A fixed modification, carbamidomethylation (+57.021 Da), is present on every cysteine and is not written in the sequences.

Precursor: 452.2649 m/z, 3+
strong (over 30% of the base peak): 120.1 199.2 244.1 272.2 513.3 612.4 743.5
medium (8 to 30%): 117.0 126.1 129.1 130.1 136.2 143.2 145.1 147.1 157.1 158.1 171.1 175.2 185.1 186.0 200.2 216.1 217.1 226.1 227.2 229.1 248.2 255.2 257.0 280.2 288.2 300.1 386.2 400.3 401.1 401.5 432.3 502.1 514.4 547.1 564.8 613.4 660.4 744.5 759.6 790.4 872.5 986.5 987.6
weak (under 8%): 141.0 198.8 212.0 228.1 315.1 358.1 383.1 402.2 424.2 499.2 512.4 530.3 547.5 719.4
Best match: LIAANEMVLKPR - firm, 99%
PTMs: none
Intensity explained: 44%
Backbone bonds with an ion: 9 of 11
Source protein: MIR domain-containing protein (AB1Y20_006454, A0AB34IY65)
Protein positions: 1440-1451
Order not fixed by the main ion series: none
Assigned peaks: 199.2: a2; 272.2: y2; 612.4: y5; 513.3: y4; 743.5: y6; 400.3: y3; 175.2: y1; 227.2: b2; 613.4: y5 iso1; 986.5: y8; 255.2: y2-NH3; 744.5: y6 iso1; 564.8: y10 2+; 872.5: y7; 514.4: y4 iso1; 987.6: y8 iso1; 280.2: b3-H2O

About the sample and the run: The sample is from Prymnesium parvum. The sample: strain: 12B1; material: lyophilized cell pellet; extract: tryptic peptides (urea/SDS lysate). Protease for the digest: trypsin. Acquisition: HCD on Orbitrap Fusion. Low-resolution MS/MS; allow 0.5 m/z on fragment masses.